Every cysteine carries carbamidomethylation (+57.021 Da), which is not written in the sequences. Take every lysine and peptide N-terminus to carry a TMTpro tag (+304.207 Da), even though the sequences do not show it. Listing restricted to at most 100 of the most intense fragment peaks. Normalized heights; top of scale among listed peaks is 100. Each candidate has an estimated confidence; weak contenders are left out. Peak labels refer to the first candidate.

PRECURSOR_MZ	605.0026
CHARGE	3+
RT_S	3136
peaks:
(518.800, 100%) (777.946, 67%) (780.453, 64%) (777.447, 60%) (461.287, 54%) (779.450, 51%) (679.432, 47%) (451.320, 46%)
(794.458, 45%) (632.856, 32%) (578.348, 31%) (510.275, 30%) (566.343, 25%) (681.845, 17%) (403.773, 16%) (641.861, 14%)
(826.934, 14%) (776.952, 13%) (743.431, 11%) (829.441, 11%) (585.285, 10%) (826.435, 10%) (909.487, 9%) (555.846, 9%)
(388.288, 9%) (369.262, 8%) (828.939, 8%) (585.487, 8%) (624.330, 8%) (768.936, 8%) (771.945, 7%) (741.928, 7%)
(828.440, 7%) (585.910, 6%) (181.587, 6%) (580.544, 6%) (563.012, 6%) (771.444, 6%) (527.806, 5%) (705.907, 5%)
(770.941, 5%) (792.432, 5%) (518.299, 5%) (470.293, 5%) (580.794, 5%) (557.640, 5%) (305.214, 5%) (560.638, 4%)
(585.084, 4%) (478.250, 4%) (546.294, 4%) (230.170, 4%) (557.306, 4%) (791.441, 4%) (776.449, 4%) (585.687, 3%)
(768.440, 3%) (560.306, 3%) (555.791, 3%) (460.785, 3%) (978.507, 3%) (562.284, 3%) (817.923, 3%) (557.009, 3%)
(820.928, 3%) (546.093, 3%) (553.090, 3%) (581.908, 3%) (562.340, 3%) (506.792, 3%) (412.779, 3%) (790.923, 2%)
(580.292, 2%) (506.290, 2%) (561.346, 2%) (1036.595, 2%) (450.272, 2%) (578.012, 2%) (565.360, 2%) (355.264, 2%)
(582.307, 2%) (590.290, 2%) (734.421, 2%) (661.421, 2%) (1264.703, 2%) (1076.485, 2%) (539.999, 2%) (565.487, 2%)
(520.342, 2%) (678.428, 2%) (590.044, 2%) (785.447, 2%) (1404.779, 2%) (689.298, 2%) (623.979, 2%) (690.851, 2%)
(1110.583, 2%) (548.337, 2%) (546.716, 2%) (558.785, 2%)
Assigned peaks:
y(1): 451.32
y(2): 566.34
y(3): 679.43
y(4): 794.46
y(5): 909.49
y(6): 1076.49
b(1)(2+): 369.26
b(3)(2+): 510.28
b(5)(2+): 624.33
b(6)(2+): 681.85
y(2)-H2O: 548.34
y(3)-H2O: 661.42
y(4)-H2O: 776.45
y(6)-H3PO4: 978.51
b(2)-H3PO4(2+): 403.77
b(3)-H3PO4(2+): 461.29
b(4)-H3PO4: 1036.60
b(4)-H3PO4(2+): 518.80
b(4)-H2O(2+): 558.79
b(6)-H3PO4: 1264.70
b(6)-H3PO4(2+): 632.86
intact tag: 305.21
Sequence: KS[Phospho]DDIDK - very high
Molecular formula: C57[13C]21H133N12[15N]6O27P
Monoisotopic mass: 1811.9852 Da
Bond coverage: 6 of 6
Protein: rRNA (Adenosine-2'-O-)-methyltransferase, putative (PF3D7_1429400, Q8ILH0)
Observed mass: 1811.986 Da

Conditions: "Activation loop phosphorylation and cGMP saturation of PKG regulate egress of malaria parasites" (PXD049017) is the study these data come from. Sample source (organism): Plasmodium falciparum 3D7. Experimental condition: strain: 3D7; material: schizonts; treatment: compound 2 for 2 h then washout for 15 min; extract: phosphopeptides (SMOAC TiO2 and Fe-NTA), high pH reversed-phase fraction; tmt mix: PKG-GFP control, pkg T695A and pkg T695E lines (rapamycin treated), 3 biological x 2 technical replicates; fraction: 4. The digest was prepared with trypsin. Instrument: Orbitrap Eclipse; fragmentation: CID.